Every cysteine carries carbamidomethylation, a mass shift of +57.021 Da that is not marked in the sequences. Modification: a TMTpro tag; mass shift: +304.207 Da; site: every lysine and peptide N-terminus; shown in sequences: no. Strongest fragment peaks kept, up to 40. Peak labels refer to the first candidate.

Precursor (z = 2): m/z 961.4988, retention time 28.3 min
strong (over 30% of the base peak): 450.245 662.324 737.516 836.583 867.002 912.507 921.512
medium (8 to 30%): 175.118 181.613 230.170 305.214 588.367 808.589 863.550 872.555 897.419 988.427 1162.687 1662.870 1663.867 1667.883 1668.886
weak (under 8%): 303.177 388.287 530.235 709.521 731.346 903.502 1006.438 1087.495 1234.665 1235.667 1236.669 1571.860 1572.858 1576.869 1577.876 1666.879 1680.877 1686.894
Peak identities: 175.118 y1; 303.177 y2; 305.214 tag ion; 450.245 y3; 662.324 y5; 709.521 a1; 731.346 y6-H3PO4; 737.516 b1; 808.589 a2; 836.583 b2; 912.507 parent-H3PO4++; 988.427 y8-H3PO4; 1087.495 y9-H3PO4; 1162.687 b5-H3PO4
Possible sequences: {"KVPCS[Phospho]PDFQR": "99%"}
Modified residues: phosphorylation on S5
Calculated mass: 1920.9778 Da
Precursor mass error: +2.7 ppm
Bond coverage: 6 of 9
Measured neutral mass: 1920.983 Da
Order not shown by the fragments: P3-S5, P6-D7

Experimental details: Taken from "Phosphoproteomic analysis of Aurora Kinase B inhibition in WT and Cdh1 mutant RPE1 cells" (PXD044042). Sample: Homo sapiens. The study asks how inhibition of Aurora kinase B with barasertib changes protein phosphorylation in wild-type and Cdh1 mutant RPE1 cells. Conditions were multiplexed with TMT16 labelling, and phosphopeptides were enriched and analysed; both runs hold the pooled labelled mix. Proteins were subjected to digestion with trypsin. Acquisition details: instrument Orbitrap Eclipse, fragmentation HCD.